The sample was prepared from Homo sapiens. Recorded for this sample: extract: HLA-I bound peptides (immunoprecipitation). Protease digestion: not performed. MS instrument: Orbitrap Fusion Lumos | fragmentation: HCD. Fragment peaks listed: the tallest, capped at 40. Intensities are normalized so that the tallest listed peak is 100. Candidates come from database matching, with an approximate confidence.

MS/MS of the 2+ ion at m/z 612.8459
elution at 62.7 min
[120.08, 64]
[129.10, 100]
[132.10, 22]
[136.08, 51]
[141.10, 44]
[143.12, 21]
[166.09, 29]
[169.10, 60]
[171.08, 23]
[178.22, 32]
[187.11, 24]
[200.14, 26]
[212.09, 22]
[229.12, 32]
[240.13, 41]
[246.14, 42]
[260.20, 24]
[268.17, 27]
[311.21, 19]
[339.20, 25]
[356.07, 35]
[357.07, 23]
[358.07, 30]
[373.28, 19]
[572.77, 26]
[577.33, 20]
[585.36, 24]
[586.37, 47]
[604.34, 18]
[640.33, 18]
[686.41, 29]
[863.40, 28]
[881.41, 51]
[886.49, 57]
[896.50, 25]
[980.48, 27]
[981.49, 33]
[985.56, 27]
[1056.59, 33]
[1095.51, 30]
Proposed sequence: APAVAETPDIKL
Confidence in the match: 99%
Mods: none | Formula: C55H93N13O18 | Theoretical neutral mass: 1223.6762 Da | Explained intensity: 38% | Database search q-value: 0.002 | Protein: Small ribosomal subunit protein uS7 (RPS5, P46782) | Taxon: Homo sapiens | Observed mass: 1223.677 Da
What each peak is: 132.10 -> y(1), 260.20 -> y(2), 373.28 -> y(3), 585.36 -> y(5), 686.41 -> y(6), 886.49 -> y(8), 985.56 -> y(9), 1056.59 -> y(10), 577.33 -> y(11)++, 169.10 -> b(2), 240.13 -> b(3), 339.20 -> b(4), 640.33 -> b(7), 141.10 -> a(2), 311.21 -> a(4), 604.34 -> parent-NH3++, 268.17 -> int. PAV